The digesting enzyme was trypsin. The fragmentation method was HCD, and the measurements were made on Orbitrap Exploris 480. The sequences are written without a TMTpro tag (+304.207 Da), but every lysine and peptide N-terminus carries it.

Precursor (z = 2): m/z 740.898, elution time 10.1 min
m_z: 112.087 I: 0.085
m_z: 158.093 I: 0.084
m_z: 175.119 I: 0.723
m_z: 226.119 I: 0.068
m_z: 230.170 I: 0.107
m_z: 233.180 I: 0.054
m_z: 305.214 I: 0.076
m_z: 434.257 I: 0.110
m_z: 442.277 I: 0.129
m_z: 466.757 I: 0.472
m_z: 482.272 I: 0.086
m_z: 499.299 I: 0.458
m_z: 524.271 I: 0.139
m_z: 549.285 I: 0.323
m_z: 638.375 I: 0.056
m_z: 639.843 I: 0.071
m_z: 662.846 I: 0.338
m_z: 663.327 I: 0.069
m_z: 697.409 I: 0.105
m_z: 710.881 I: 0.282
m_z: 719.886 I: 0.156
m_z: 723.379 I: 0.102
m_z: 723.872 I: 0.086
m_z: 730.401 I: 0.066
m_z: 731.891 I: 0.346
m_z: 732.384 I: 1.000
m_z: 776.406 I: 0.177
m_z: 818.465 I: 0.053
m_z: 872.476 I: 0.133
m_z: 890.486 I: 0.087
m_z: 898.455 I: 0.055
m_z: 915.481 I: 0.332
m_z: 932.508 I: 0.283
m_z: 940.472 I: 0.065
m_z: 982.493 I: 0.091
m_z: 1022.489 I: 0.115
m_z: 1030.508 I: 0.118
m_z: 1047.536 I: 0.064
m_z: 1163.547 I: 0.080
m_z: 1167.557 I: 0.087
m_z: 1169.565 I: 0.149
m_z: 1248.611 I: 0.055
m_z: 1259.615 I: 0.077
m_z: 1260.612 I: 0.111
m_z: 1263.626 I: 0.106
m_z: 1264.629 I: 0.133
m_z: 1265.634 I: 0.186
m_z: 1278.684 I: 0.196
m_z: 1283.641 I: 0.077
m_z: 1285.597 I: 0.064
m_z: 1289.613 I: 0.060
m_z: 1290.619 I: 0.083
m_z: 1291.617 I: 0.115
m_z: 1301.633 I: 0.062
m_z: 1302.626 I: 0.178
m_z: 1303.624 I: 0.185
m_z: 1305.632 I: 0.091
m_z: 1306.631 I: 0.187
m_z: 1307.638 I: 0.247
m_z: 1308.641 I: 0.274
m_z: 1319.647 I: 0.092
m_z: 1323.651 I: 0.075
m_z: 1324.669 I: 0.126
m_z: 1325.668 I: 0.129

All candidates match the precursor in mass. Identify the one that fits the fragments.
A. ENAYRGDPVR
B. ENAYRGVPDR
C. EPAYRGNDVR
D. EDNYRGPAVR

D = EDNYRGPAVR.

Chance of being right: 99%
Peak labels:
- p-NH3++, 732.384
- y1, 175.119
- y8++, 466.757
- y5, 499.299
- p-H2O++, 731.891
- y8-NH3, 915.481
- b2, 549.285
- y8, 932.508
- y9++, 524.271
- y4, 442.277
- y9-NH3, 1030.508
- b6-NH3, 1022.489
- b1, 434.257
- b5, 982.493
- y5-NH3, 482.272
- imm R-NH3, 112.087
- y1-NH3, 158.093
- tag ion, 305.214
- b3, 663.327
- int. GPA, 226.119
- y9, 1047.536
- y6-NH3, 638.375
- y7, 818.465